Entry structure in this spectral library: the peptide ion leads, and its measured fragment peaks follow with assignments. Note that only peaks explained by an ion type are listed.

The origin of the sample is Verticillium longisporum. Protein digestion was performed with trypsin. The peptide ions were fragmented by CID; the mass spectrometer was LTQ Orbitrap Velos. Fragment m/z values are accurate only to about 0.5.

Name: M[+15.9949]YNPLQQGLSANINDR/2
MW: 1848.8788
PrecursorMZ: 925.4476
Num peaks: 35
311.2 14 b2
404.4 27 y3
425.3 17 b3
517.3 20 y4
631.4 62 y5
632.4 11 y5+i
702.6 36 y6
703.6 10 y6+i
713.7 37 y13(2+)
746.3 11 b6-NH3
763.3 27 b6
764.4 10 b6+i
770.7 37 y14(2+)
789.5 100 y7
790.6 22 y7+i
874.4 12 b7-NH3
891.5 32 b7
902.6 14 y8
959.5 71 y9
960.5 18 y9+i
1044.5 11 b9-NH3
1061.4 51 b9
1062.5 11 b9+i
1070.5 12 y10-NH3
1087.6 62 y10
1088.7 20 y10+i
1148.4 17 b10
1149.3 9 b10+i
1215.6 33 y11
1216.7 12 y11+i
1219.5 24 b11
1333.6 13 b12
1425.8 72 y13
1426.7 30 y13+i
1446.6 17 b13
ID confidence: confident, 99%

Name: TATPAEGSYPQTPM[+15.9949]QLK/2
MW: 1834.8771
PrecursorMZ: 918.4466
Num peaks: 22
535.5 3 y4
632.4 18 y5
697.5 3 b8-H2O
733.4 6 y6
773.1 10 y14-H2O(2+)
782.0 100 y14(2+)
823.6 12 y15-H2O(2+)
832.5 24 y15(2+)
860.4 24 b9-H2O
878.3 24 b9
940.4 3 y8-H2O
958.6 59 y8
1085.5 3 b11-H2O
1103.4 4 b11
1121.6 10 y9
1186.4 7 b12-H2O
1204.6 9 b12
1208.6 5 y10
1265.6 16 y11
1394.7 6 y12
1671.8 3 b16-H2O
1689.8 2 b16
ID confidence: confident, 99%

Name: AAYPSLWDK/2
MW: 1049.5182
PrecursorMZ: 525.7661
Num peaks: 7
448.3 4 y3
455.0 100 y7(2+)
516.6 11 p-H2O(2+)
745.4 91 y6
746.4 21 y6+i
904.6 3 b8
908.5 27 y7
ID confidence: probable, 95%

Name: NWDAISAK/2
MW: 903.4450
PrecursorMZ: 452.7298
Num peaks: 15
147.0 2 y1
273.2 33 a2
283.1 15 b2-H2O
301.3 29 b2
305.2 17 y3
395.6 10 y7(2+)
416.2 4 b3
418.4 5 y4
444.2 92 p-H2O(2+)
487.2 5 b4
489.5 6 y5
604.4 100 y6
605.4 6 y6+i
758.3 2 b7
790.5 3 y7
ID confidence: confident, 99%

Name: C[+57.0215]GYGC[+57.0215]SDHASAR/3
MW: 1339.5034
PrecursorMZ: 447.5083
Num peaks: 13
218.2 10 b2
271.4 9 y5(2+)
372.4 12 y7(2+)
375.3 18 y10(3+)
381.2 15 b3
404.3 16 y4
441.5 92 p-H2O(3+)
452.3 6 y8(2+)
460.2 10 b8-H2O(2+)
480.9 85 y9(2+)
541.4 6 y5
562.4 100 y10(2+)
590.7 37 y11(2+)
ID confidence: confident, 99%

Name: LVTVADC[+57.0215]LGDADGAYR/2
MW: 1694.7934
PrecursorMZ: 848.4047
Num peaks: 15
338.2 25 y2
466.2 34 y4
581.3 32 y5 or b6-H2O
599.2 19 b6
642.3 17 y12(2+)
652.4 35 y6
742.4 20 y14(2+)
767.5 23 y7
824.4 100 y8
937.5 24 y9
1044.5 18 b10
1097.5 41 y10
1212.6 60 y11
1230.5 19 b12
1283.7 40 y12
ID confidence: confident, 99%